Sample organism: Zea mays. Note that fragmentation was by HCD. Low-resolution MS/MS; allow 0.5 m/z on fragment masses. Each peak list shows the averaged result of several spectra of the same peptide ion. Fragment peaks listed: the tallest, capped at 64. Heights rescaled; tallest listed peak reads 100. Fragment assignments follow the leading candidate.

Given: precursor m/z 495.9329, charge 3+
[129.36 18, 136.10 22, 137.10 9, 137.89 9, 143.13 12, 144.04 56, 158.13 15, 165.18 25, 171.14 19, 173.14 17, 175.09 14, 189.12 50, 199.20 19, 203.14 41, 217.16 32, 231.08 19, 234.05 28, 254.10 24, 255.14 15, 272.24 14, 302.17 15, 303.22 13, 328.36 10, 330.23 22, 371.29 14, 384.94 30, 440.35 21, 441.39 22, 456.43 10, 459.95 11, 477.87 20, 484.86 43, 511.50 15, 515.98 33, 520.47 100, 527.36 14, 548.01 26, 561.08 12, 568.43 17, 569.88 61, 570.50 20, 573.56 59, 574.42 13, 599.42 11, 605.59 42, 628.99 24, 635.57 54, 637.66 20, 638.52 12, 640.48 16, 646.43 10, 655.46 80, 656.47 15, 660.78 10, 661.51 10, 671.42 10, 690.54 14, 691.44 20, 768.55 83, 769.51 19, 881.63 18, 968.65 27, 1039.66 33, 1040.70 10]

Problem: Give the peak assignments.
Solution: 189.12 is a2, 199.20 is b2-H2O, 217.16 is b2, 328.36 is y5^2+, 330.23 is b3-H2O, 384.94 is y6^2+, 440.35 is y3, 441.39 is y7^2+, 459.95 is b9^2+, 484.86 is y8^2+, 520.47 is y9^2+, 568.43 is y4, 569.88 is y10^2+, 635.57 is y11^2+, 655.46 is y5, 656.47 is y5 iso1, 661.51 is b12-H2O^2+, 768.55 is y6, 769.51 is y6 iso1, 881.63 is y7, 968.65 is y8, 1039.66 is y9, 1040.70 is y9 iso1

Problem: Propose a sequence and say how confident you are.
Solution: DTMVASILSQHRK (0.99)

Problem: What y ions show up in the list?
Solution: y3, y4, y5, y6, y7, y8, y9, y10 and y11.

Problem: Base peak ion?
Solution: The ion y9^2+ accounts for m/z 520.47: the last 9 residues (ASILSQHRK), charge 2+.

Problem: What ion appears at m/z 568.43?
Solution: For m/z 568.43, the assignment is y4: the last 4 residues (QHRK), charge 1+.